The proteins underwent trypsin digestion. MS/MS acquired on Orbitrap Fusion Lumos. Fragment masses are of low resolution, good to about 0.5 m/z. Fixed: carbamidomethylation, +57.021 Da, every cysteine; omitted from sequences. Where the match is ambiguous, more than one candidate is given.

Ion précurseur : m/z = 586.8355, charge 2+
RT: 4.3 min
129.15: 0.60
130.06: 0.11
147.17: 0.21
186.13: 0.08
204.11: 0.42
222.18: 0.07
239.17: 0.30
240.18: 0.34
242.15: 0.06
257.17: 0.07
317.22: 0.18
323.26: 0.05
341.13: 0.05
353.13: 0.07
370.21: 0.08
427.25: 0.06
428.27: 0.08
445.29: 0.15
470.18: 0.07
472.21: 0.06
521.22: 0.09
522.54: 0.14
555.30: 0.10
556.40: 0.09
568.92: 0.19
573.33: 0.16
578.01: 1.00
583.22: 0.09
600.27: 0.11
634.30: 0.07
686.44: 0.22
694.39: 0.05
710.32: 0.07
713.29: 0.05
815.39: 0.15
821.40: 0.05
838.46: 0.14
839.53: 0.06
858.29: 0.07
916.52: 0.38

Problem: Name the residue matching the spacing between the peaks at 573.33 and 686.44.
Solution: The residue matching the gap of 113.11 is leucine or isoleucine (L/I), residue mass 113.08.

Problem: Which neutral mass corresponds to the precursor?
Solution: Using (m/z − 1.00728) × 2, the mass is 1171.656 Da.

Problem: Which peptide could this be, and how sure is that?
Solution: QKTELQQIGK
Confidence: 0.99

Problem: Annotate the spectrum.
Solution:
- 578.01: parent-18(2+)
- 129.15: y1-18
- 204.11: y2
- 916.52: y8
- 240.18: b2-17
- 239.17: b2-18
- 686.44: y6
- 147.17: y1
- 317.22: y3
- 573.33: y5
- 445.29: y4
- 815.39: y7
- 838.46: b7-18
- 600.27: b5
- 555.30: y5-18
- 583.22: b5-17
- 186.13: y2-18
- 428.27: y4-17
- 257.17: b2
- 710.32: b6-18
- 470.18: b4-17
- 427.25: y4-18
- 341.13: b3-17

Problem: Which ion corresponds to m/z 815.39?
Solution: What appears at m/z 815.39 is y7, namely the last 7 residues (ELQQIGK), charge 1+.

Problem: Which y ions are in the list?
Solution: y1, y2, y3, y4, y5, y6, y7 and y8.

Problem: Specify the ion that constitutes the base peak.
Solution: m/z 578.01 is identified as parent-18(2+), representing the whole peptide after loss of water.

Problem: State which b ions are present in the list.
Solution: b2 and b5.